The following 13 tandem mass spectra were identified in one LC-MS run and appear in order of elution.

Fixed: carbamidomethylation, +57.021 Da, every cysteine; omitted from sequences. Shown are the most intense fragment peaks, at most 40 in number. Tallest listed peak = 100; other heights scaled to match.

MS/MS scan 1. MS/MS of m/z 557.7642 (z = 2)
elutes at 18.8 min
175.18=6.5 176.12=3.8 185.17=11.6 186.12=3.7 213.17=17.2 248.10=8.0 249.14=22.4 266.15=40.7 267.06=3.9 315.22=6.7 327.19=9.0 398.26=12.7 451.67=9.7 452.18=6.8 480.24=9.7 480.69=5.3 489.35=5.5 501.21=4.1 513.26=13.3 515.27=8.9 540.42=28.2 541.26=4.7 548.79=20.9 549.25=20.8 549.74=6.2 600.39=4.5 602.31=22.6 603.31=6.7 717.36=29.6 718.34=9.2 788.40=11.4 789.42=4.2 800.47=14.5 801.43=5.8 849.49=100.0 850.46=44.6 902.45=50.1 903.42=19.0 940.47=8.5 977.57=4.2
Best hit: HQPETFAER (prob. 0.90)
Calculated monoisotopic mass: 1113.5203 Da | Error: -5.8 ppm | Matched intensity: 43% | Stretches of unproven order: P3-E8
Identified fragments:
| m/z | ion |
|---|---|
| 175.18 | y1 |
| 248.10 | b2-H2O |
| 249.14 | b2-NH3 |
| 266.15 | b2 |
| 480.24 | y8-H2O^2+ |
| 489.35 | y8^2+ |
| 548.79 | parent-H2O^2+ |
| 849.49 | y7 |
| 850.46 | y7 isotope |
| 940.47 | b8 |
| 977.57 | y8 |

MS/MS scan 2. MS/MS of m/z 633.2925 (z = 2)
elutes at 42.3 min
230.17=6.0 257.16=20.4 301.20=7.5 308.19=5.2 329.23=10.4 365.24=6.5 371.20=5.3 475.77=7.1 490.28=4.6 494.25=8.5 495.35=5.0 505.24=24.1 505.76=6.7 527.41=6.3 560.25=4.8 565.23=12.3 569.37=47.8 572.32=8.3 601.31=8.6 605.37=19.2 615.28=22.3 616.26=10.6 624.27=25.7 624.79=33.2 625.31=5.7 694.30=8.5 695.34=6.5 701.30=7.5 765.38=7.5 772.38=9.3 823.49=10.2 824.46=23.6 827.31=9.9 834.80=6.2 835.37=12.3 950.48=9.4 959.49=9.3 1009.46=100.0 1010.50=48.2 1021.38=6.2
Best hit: AGQPFAEAEAM(+15.99)K (prob. 0.99)
Calculated monoisotopic mass: 1264.5758 Da | Error: -4.2 ppm | Matched intensity: 57% | Stretches of unproven order: A1-G2, P4-F5, A10-K12
Identified fragments:
| m/z | ion |
|---|---|
| 257.16 | b3 |
| 365.24 | y3 |
| 494.25 | y4 |
| 505.24 | y9^2+ |
| 565.23 | y5 |
| 569.37 | y10^2+ |
| 572.32 | b6 |
| 624.79 | parent-H2O^2+ |
| 694.30 | y6 |
| 701.30 | b7 |
| 765.38 | y7 |
| 772.38 | b8 |
| 1009.46 | y9 |
| 1010.50 | y9 isotope |

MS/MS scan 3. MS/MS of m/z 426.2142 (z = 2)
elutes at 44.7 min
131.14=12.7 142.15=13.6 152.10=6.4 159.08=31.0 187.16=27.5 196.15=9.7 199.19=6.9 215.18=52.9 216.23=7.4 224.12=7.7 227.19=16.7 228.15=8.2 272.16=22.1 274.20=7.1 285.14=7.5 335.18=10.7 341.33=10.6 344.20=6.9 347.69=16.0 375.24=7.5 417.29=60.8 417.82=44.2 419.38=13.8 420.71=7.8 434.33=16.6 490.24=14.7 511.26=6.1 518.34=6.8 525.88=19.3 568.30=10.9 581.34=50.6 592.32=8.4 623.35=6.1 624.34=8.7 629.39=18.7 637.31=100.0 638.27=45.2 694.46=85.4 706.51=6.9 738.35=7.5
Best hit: LTFDAER (prob. 0.98)
Calculated monoisotopic mass: 850.4185 Da | Error: -5.4 ppm | Matched intensity: 39% | Stretches of unproven order: A5-R7
Identified fragments:
| m/z | ion |
|---|---|
| 187.16 | a2 |
| 215.18 | b2 |
| 344.20 | b3-H2O |
| 375.24 | y3 |
| 417.29 | parent-H2O^2+ |
| 490.24 | y4 |
| 637.31 | y5 |
| 638.27 | y5 isotope |
| 738.35 | y6 |

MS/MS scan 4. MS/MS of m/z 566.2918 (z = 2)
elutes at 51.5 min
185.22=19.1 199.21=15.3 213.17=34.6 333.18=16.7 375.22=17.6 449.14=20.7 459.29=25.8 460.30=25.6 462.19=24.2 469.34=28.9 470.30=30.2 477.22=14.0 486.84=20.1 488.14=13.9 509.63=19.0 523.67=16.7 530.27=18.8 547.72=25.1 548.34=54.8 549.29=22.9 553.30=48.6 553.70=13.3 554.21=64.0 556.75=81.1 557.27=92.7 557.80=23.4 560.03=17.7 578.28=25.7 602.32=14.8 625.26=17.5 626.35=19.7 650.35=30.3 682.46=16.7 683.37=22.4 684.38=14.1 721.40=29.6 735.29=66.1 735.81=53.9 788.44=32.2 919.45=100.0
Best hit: LVMDAQVEAR (prob. 0.99)
Calculated monoisotopic mass: 1130.5754 Da | Error: -5.6 ppm | Matched intensity: 28% | Stretches of unproven order: L1-V2, Q6-V7, E8-R10
Identified fragments:
| m/z | ion |
|---|---|
| 185.22 | a2 |
| 213.17 | b2 |
| 375.22 | y3 |
| 459.29 | b4 |
| 530.27 | b5 |
| 557.27 | parent-H2O^2+ |
| 602.32 | y5 |
| 788.44 | y7 |
| 919.45 | y8 |

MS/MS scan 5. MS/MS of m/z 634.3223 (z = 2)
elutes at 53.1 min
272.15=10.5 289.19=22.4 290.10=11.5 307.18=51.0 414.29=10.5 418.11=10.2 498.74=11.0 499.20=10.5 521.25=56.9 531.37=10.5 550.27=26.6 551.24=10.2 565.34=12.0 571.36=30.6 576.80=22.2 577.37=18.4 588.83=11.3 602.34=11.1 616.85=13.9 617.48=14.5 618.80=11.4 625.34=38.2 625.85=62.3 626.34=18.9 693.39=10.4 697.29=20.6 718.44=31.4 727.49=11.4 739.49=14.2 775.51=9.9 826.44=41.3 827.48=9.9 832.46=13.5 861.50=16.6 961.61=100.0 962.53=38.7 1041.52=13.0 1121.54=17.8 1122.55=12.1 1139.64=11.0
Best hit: RLTSIFGGECK (prob. 0.99)
Calculated monoisotopic mass: 1266.6391 Da | Error: -7.1 ppm | Matched intensity: 49% | Stretches of unproven order: R1-I5
Identified fragments:
| m/z | ion |
|---|---|
| 289.19 | y2-H2O |
| 307.18 | y2 |
| 418.11 | y3-H2O |
| 550.27 | y5 |
| 551.24 | y5 isotope |
| 571.36 | b5 |
| 625.34 | parent-H2O^2+ |
| 697.29 | y6 |
| 718.44 | b6 |
| 775.51 | b7 |
| 832.46 | b8 |
| 961.61 | b9 |
| 962.53 | b9 isotope |
| 1121.54 | b10 |
| 1122.55 | b10 isotope |

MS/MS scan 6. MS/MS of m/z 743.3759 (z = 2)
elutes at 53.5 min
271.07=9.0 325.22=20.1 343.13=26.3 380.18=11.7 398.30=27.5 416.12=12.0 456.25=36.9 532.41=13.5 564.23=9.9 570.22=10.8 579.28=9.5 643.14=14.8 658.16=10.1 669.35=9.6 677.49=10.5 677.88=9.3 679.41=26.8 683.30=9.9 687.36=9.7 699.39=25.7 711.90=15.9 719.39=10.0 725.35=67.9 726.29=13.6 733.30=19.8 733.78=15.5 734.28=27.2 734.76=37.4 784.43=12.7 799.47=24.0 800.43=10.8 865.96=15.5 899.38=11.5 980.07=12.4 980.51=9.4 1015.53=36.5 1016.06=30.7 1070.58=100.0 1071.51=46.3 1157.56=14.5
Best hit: VASASPSSPAVDLER (prob. 0.90)
Calculated monoisotopic mass: 1484.7471 Da | Error: -6.6 ppm | Matched intensity: 39% | Stretches of unproven order: V1-A4, P6-S8, A10-V11, D12-R15
Identified fragments:
| m/z | ion |
|---|---|
| 398.30 | b5-H2O |
| 416.12 | b5 |
| 532.41 | y4 |
| 579.28 | y11^2+ |
| 669.35 | b8-H2O |
| 687.36 | b8 |
| 734.76 | parent-H2O^2+ |
| 784.43 | b9 |
| 799.47 | y7 |
| 800.43 | y7 isotope |
| 1070.58 | y10 |
| 1071.51 | y10 isotope |
| 1157.56 | y11 |

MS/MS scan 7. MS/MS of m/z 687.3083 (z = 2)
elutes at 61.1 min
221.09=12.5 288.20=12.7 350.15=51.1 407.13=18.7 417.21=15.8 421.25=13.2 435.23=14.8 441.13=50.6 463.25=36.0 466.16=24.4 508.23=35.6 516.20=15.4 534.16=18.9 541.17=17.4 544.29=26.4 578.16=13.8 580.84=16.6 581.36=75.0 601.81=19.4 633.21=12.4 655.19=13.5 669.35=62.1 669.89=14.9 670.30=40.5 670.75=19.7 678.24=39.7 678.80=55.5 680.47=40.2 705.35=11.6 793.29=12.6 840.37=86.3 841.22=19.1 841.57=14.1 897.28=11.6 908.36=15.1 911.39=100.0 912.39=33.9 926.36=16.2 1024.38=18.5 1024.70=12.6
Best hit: YGEIACVDYQR (prob. 0.99)
Calculated monoisotopic mass: 1372.6082 Da | Error: -4.4 ppm | Matched intensity: 54% | Stretches of unproven order: Y1-G2, Y9-R11
Identified fragments:
| m/z | ion |
|---|---|
| 221.09 | b2 |
| 350.15 | b3 |
| 435.23 | a4 |
| 463.25 | b4 |
| 466.16 | y3 |
| 516.20 | b5-H2O |
| 534.16 | b5 |
| 581.36 | y4 |
| 678.24 | parent-H2O^2+ |
| 680.47 | y5 |
| 793.29 | b7 |
| 840.37 | y6 |
| 841.22 | y6 isotope |
| 908.36 | b8 |
| 911.39 | y7 |
| 912.39 | y7 isotope |
| 1024.38 | y8 |

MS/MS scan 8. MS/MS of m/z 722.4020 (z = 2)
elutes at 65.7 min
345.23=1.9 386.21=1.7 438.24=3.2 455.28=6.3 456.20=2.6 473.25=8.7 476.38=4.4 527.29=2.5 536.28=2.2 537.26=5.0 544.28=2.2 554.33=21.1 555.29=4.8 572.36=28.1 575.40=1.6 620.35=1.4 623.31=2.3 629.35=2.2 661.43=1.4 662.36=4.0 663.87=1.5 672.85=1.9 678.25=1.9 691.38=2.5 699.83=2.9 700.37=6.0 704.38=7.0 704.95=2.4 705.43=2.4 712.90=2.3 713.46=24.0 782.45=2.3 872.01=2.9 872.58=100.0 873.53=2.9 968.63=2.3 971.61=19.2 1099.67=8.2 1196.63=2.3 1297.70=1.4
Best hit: VSGTQVPISVEVTK (prob. 0.99)
Calculated monoisotopic mass: 1442.7981 Da | Error: -6.0 ppm | Matched intensity: 80% | Stretches of unproven order: V1-S2, G3-T4, P7-I8, E11-V12
Identified fragments:
| m/z | ion |
|---|---|
| 345.23 | b4 |
| 455.28 | b5-H2O |
| 473.25 | b5 |
| 476.38 | y4 |
| 544.28 | a6 |
| 554.33 | b6-H2O |
| 572.36 | b6 |
| 575.40 | y5 |
| 629.35 | y12^2+ |
| 662.36 | y6 |
| 713.46 | parent-H2O^2+ |
| 782.45 | b8 |
| 872.58 | y8 |
| 873.53 | y8 isotope |
| 968.63 | b10 |
| 971.61 | y9 |
| 1099.67 | y10 |
| 1196.63 | b12 |
| 1297.70 | b13 |

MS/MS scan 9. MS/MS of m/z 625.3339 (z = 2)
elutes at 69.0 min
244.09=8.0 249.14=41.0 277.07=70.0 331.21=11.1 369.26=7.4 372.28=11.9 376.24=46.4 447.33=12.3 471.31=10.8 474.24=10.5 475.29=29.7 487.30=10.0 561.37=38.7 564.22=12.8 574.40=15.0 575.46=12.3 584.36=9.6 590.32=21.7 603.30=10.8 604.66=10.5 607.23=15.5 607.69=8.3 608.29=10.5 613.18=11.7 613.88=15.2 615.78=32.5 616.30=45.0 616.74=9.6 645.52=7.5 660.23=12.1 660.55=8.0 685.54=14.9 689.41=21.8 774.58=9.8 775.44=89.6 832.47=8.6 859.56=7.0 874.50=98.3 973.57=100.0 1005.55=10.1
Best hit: YLVVDVPSTEK (prob. 0.99)
Calculated monoisotopic mass: 1248.6602 Da | Error: -5.5 ppm | Matched intensity: 68% | Stretches of unproven order: Y1-L2, P7-K11
Identified fragments:
| m/z | ion |
|---|---|
| 249.14 | a2 |
| 277.07 | b2 |
| 376.24 | b3 |
| 447.33 | a4 |
| 475.29 | b4 |
| 487.30 | y9^2+ |
| 561.37 | y5 |
| 590.32 | b5 |
| 616.30 | parent-H2O^2+ |
| 660.23 | y6 |
| 689.41 | b6 |
| 775.44 | y7 |
| 874.50 | y8 |
| 973.57 | y9 |

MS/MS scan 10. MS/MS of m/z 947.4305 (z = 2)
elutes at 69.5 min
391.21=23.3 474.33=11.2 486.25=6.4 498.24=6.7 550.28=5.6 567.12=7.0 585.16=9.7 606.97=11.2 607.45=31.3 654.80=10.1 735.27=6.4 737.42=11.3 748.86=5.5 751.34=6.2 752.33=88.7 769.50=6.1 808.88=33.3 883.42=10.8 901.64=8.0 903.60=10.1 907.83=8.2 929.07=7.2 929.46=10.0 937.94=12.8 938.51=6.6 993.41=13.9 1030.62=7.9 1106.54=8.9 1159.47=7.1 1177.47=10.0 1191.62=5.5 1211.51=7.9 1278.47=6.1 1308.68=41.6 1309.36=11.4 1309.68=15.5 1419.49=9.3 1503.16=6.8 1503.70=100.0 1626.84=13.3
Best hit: NYLPQTALEEQDGCAGK (prob. 0.99)
Calculated monoisotopic mass: 1892.8574 Da | Error: -5.8 ppm | Matched intensity: 59% | Stretches of unproven order: N1-Y2, P4-Q5, D12-K17
Identified fragments:
| m/z | ion |
|---|---|
| 391.21 | b3 |
| 474.33 | y5-H2O |
| 607.45 | y6 |
| 735.27 | y7 |
| 752.33 | y14^2+ |
| 808.88 | y15^2+ |
| 883.42 | b8-H2O |
| 901.64 | b8 |
| 938.51 | parent-H2O^2+ |
| 993.41 | y9 |
| 1030.62 | b9 |
| 1106.54 | y10 |
| 1177.47 | y11 |
| 1278.47 | y12 |
| 1503.70 | y14 |

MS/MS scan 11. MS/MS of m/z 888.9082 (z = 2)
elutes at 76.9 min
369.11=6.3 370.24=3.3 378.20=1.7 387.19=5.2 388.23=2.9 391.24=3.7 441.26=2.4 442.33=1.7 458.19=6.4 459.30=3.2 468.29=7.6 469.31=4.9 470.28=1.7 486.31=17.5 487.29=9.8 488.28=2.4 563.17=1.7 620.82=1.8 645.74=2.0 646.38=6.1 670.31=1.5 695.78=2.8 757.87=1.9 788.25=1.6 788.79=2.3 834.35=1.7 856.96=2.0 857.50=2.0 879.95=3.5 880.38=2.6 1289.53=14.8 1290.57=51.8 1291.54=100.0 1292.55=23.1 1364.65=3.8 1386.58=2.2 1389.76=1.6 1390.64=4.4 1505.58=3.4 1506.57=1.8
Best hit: IGEITENM(+15.99)FYTAPM(+15.99)K (prob. 0.90)
Calculated monoisotopic mass: 1775.8110 Da | Error: -5.2 ppm | Matched intensity: 10% | Stretches of unproven order: I1-I4, T5-A12, P13-K15
Identified fragments:
| m/z | ion |
|---|---|
| 391.24 | y3 |
| 486.31 | a5 |
| 879.95 | parent-H2O^2+ |
| 1364.65 | y11 |
| 1386.58 | b12 |

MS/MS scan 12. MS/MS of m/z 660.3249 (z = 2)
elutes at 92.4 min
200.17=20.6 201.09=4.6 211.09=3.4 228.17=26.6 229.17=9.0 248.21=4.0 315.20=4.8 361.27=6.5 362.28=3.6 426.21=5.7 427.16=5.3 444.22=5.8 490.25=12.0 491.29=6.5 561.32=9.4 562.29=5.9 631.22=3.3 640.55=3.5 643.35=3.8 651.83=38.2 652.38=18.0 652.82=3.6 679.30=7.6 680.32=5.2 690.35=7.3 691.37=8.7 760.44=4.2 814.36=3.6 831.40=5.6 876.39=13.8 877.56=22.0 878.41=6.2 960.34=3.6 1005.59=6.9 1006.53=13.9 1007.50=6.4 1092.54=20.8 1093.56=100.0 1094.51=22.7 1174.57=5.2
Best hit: NLSEWEAELTK (prob. 0.99)
Calculated monoisotopic mass: 1318.6405 Da | Error: -4.0 ppm | Matched intensity: 32% | Stretches of unproven order: N1-L2, T10-K11
Identified fragments:
| m/z | ion |
|---|---|
| 200.17 | a2 |
| 211.09 | b2-NH3 |
| 228.17 | b2 |
| 248.21 | y2 |
| 315.20 | b3 |
| 361.27 | y3 |
| 426.21 | b4-H2O |
| 444.22 | b4 |
| 490.25 | y4 |
| 561.32 | y5 |
| 690.35 | y6 |
| 876.39 | y7 |
| 1005.59 | y8 |
| 1092.54 | y9 |

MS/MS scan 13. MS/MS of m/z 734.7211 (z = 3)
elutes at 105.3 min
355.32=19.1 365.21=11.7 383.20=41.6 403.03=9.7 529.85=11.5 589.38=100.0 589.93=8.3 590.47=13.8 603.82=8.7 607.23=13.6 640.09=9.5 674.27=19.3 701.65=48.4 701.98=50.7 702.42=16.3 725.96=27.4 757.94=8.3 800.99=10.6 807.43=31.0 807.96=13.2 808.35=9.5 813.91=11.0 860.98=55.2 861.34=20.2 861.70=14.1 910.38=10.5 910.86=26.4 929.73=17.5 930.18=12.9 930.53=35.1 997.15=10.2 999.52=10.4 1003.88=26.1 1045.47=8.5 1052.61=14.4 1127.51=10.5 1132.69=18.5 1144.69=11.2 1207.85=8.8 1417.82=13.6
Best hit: VPGEVPTFLGFKPEDPAVFR (prob. 0.90)
Calculated monoisotopic mass: 2201.1521 Da | Error: -4.8 ppm | Matched intensity: 50% | Stretches of unproven order: G3-E4, P6-G10, P13-D15, P16-R20
Identified fragments:
| m/z | ion |
|---|---|
| 365.21 | b4-H2O |
| 383.20 | b4 |
| 529.85 | y9^2+ |
| 589.38 | y5 |
| 603.82 | y10^2+ |
| 701.98 | y19^3+ |
| 807.43 | b15^2+ |
| 860.98 | y15^2+ |
| 910.86 | y16^2+ |
| 930.53 | y8 |
| 1003.88 | y18^2+ |
| 1144.69 | b11 |

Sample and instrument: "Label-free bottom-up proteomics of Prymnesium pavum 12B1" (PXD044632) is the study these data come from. Source organism: Prymnesium parvum. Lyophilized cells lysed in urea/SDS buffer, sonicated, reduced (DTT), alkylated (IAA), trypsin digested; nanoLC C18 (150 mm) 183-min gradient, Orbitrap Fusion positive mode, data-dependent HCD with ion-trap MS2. The sample: strain: 12B1; material: lyophilized cell pellet; extract: tryptic peptides (urea/SDS lysate). Digestion of the proteins employed trypsin. The mass spectrometer used was Orbitrap Fusion, with CID as the fragmentation method. Expect fragment mass errors of up to 0.5 m/z.